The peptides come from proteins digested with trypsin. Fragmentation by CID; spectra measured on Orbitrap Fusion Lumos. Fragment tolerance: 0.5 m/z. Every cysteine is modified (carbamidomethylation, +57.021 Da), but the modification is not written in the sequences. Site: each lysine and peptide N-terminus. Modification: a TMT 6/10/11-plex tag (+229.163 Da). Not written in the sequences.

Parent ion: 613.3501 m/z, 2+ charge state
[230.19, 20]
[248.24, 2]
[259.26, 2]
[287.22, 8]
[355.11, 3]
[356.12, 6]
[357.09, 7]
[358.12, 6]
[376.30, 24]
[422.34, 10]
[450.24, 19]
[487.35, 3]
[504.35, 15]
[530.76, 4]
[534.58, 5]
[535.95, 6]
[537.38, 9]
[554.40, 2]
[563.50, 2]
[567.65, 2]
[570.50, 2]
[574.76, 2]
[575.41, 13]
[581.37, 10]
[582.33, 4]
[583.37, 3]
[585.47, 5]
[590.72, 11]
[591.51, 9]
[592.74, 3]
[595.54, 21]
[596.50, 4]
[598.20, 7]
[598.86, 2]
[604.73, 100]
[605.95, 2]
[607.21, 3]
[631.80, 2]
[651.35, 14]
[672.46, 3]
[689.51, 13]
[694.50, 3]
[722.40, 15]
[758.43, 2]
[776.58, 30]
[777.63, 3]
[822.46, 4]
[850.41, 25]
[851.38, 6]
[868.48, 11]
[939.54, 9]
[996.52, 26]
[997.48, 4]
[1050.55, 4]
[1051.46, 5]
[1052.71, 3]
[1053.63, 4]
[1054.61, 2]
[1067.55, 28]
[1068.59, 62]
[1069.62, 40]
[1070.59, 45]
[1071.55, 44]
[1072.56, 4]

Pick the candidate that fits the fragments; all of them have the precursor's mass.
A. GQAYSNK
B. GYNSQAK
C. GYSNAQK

Answer: C, GYSNAQK. Matches (b and y ions) = 4 for A, 8 for B and 12 for C.

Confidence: very strong
Annotation: a(1) at 259.26 | b(1) at 287.22 | y(1) at 376.30 | a(2) at 422.34 | b(2) at 450.24 | y(2)-NH3 at 487.35 | y(2) at 504.35 | b(3) at 537.38 | y(3) at 575.41 | precursor-H2O++ at 604.73 | b(4) at 651.35 | y(4)-NH3 at 672.46 | y(4) at 689.51 | b(5) at 722.40 | y(5)-H2O at 758.43 | y(5) at 776.58 | y(5) iso1 at 777.63 | a(6) at 822.46 | b(6) at 850.41 | b(6) iso1 at 851.38 | y(6) at 939.54